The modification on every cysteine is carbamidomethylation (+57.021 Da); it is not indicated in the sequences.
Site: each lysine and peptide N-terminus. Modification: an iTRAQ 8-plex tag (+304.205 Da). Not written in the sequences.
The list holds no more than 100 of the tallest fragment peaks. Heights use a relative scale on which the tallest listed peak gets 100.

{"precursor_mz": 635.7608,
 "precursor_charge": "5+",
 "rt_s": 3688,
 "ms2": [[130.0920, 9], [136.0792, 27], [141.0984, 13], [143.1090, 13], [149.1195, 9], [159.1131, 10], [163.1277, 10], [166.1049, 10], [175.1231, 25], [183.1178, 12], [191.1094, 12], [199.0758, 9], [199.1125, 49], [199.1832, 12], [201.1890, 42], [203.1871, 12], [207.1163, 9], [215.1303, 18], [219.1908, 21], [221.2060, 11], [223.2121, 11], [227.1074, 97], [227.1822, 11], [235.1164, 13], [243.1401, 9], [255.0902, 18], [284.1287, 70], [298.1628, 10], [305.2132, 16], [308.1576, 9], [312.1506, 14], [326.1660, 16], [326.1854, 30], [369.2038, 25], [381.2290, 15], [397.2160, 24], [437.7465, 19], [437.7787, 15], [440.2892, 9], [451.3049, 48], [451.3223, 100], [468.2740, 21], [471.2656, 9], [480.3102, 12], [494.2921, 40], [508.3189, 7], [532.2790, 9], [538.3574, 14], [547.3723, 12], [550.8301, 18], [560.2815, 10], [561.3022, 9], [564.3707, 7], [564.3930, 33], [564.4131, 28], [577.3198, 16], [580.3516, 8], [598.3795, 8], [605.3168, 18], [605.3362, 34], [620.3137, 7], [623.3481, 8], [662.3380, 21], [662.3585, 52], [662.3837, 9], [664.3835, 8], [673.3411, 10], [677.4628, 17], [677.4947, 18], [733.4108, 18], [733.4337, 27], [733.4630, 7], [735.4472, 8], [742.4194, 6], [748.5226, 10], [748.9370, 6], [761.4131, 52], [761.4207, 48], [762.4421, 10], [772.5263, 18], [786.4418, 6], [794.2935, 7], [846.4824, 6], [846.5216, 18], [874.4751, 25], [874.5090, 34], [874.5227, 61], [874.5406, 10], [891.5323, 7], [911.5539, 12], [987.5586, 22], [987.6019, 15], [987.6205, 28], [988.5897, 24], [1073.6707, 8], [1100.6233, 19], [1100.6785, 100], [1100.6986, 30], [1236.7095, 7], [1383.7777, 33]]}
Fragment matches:
y1: 451.3223
y2: 564.3930
y3: 677.4947
y4: 748.5226
b1: 468.2740
b2: 605.3362
b3: 662.3585
b4: 761.4207
b5: 874.5090
b6: 987.6019
b6 2+: 494.2921
b7: 1100.6785
b10: 1383.7777
b11 2+: 748.9370
y2-NH3: 547.3723
a1: 440.2892
a4: 733.4337
whole tag: 305.2132
Sequence: YHGVILLPEGLIESIPEVYALLK (confident)
PTMs: only the fixed ones
Molecular formula: C137[13C]14H244N32[15N]2O39
From protein: Pyrophosphate--fructose 6-phosphate 1-phosphotransferase subunit alpha (PFP-ALPHA, A0A445B0R4)
Precursor neutral mass: 3173.768 Da
Stretches of unproven order: P8-G10, I12-Y19

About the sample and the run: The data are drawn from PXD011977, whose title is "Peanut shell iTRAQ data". Organism of origin: Arachis hypogaea. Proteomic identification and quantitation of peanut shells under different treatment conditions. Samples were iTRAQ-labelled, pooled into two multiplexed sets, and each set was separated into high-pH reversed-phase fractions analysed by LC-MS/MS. Sample details: run type: fraction series; material: shell; extract: high-pH reversed-phase peptide fraction; itraq channels: mixed treatment conditions. For digestion, trypsin was used. Measurements were performed with TripleTOF 5600 as the instrument.